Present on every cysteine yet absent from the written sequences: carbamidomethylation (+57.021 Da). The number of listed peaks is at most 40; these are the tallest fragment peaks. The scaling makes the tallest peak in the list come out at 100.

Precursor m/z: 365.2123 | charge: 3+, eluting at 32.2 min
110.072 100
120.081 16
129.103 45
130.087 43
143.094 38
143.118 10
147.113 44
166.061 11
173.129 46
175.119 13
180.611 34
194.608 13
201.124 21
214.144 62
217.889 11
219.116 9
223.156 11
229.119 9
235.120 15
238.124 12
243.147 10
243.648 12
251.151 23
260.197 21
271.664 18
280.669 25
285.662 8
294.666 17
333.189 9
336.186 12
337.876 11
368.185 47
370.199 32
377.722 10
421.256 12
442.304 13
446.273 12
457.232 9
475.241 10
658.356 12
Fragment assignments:
| m/z | ion |
|---|---|
| 110.07 | H immonium |
| 129.10 | y1-H2O |
| 130.09 | y1-NH3 |
| 147.11 | y1 |
| 173.13 | int(SI-CO) |
| 194.61 | b3++ |
| 201.12 | int(SI) |
| 223.16 | a2 |
| 229.12 | b4-H2O++ |
| 238.12 | b4++ |
| 251.15 | b2 |
| 260.20 | y2 |
| 285.66 | b5-H2O++ |
| 294.67 | b5++ |
| 368.19 | b6++ |
| 370.20 | b3-H2O |
| 442.30 | y4-CH4SO |
| 457.23 | b4-H2O |
| 475.24 | b4 |
Putative peptide: HLHSIM[Oxidation]VLK
Probability correct: 99%
Formula: C49H84N14O12S | Mass error: +3.4 ppm | Matched intensity: 59% | Cleavages seen: 7 of 8 | Neutral mass: 1092.615 Da | Order taken from the database: H1-L2

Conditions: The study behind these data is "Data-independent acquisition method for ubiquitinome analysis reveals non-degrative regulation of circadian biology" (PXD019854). The sample was sourced from Homo sapiens. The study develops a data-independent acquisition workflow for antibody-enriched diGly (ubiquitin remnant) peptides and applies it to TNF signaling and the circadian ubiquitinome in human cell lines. Conditions of this sample: strain: U2OS; material: cells; treatment: MG132 (proteasome inhibitor); dose: 10 µM; time: 4 h; medium: DMEM with 10% fetal bovine serum; extract: diGly (K-ε-GG) antibody enrichment; fraction: pool P2. The sample was digested using trypsin. Which instrument and fragmentation? Q Exactive and HCD.